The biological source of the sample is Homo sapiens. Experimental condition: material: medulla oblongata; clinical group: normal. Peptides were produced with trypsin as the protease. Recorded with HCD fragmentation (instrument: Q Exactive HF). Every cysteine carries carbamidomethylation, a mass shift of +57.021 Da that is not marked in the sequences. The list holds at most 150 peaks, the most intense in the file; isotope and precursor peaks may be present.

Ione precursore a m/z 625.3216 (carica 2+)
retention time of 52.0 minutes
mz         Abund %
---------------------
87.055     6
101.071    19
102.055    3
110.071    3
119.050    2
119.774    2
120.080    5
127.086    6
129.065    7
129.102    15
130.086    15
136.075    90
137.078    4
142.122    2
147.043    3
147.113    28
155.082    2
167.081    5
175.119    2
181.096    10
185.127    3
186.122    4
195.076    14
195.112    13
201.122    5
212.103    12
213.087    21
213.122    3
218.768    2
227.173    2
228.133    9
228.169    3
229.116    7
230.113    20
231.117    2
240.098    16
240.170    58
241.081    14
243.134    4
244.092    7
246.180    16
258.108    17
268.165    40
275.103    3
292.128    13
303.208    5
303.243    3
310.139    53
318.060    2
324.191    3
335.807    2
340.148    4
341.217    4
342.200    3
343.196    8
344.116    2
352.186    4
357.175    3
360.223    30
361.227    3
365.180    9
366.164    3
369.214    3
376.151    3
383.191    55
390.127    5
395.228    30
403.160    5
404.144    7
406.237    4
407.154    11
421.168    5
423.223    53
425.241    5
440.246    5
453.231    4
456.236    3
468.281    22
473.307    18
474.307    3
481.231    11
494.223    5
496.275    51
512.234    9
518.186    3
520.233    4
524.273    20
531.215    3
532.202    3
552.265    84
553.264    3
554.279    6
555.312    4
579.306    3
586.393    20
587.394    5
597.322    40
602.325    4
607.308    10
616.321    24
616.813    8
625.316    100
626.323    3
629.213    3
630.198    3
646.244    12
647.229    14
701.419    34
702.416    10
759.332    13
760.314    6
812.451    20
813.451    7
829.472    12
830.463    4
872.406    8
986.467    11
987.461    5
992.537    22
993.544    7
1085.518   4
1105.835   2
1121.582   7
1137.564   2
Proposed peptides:
1. QEYQDLLNVK | almost certain
PTMs: none
Calculated mass: 1248.6350 Da
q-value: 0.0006
Taxon: Homo sapiens
Order not shown by the fragments: none
Ions assigned:
87.055: imm(N)
101.071: a1
102.055: imm(E)
129.102: y1-H2O
130.086: y1-NH3
136.075: imm(Y)
137.078: imm(Y) isotope
147.113: y1
228.169: y2-H2O
230.113: a2
231.117: a2 isotope
240.098: b2-H2O
241.081: b2-NH3
246.180: y2
258.108: b2
341.217: int LLN
342.200: int DLL
343.196: y3-NH3
357.175: int QDL
360.223: y3
361.227: y3 isotope
403.160: b3-H2O
404.144: b3-NH3
406.237: y7-H2O++
407.154: int YQD
421.168: b3
473.307: y4
474.307: y4 isotope
531.215: b4-H2O
532.202: b4-NH3
586.393: y5
587.394: y5 isotope
616.321: precursor-H2O++
616.813: precursor-NH3++
646.244: b5-H2O
647.229: b5-NH3
701.419: y6
702.416: y6 isotope
759.332: b6-H2O
760.314: b6-NH3
812.451: y7-NH3
813.451: y7-NH3 isotope
829.472: y7
872.406: b7-H2O
992.537: y8
993.544: y8 isotope
1085.518: b9-H2O
1121.582: y9